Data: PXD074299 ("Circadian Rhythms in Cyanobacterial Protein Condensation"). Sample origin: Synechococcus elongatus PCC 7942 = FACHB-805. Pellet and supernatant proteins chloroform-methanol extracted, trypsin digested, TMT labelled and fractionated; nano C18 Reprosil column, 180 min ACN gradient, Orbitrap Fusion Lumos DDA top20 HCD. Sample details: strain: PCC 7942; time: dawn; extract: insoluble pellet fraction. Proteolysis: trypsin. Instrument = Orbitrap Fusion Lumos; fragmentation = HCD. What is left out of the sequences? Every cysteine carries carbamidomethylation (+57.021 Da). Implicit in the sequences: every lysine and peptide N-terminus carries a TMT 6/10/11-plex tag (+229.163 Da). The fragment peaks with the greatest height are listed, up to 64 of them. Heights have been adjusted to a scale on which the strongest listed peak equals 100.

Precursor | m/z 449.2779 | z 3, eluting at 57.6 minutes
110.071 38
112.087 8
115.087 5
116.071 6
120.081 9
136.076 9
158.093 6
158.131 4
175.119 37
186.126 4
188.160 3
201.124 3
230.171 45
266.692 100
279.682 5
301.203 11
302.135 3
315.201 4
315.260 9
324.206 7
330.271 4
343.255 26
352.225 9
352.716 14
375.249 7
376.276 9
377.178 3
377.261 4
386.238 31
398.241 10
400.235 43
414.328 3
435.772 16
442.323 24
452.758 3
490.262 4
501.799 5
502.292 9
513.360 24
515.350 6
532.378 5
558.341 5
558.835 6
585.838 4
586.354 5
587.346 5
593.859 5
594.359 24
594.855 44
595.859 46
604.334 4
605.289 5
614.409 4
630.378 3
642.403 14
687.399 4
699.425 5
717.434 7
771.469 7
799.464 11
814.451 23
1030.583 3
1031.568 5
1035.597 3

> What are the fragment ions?
112.087 immonium R-NH3 | 158.093 y(1)-NH3 | 175.119 y(1) | 230.171 tag ion | 266.692 y(2)++ | 315.260 a(1) | 324.206 y(3)++ | 343.255 b(1) | 352.716 y(4)++ | 414.328 a(2) | 442.323 b(2) | 452.758 y(6)++ | 502.292 y(7)++ | 513.360 b(3) | 515.350 y(2)-NH3 | 532.378 y(2) | 586.354 b(7)++ | 614.409 a(4) | 630.378 y(3)-NH3 | 642.403 b(4) | 687.399 y(4)-NH3 | 699.425 b(5) | 814.451 b(6)

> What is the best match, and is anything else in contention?
LVAEGN[Deamidated]KR
Confidence in the match: confident, 99%
Close rivals: nothing close

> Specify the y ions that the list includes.
y1, y2, y3, y4, y6 and y7.

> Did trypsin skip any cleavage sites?
1 left uncut: after K7.

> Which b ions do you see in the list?
b1, b2, b3, b4, b5, b6 and b7.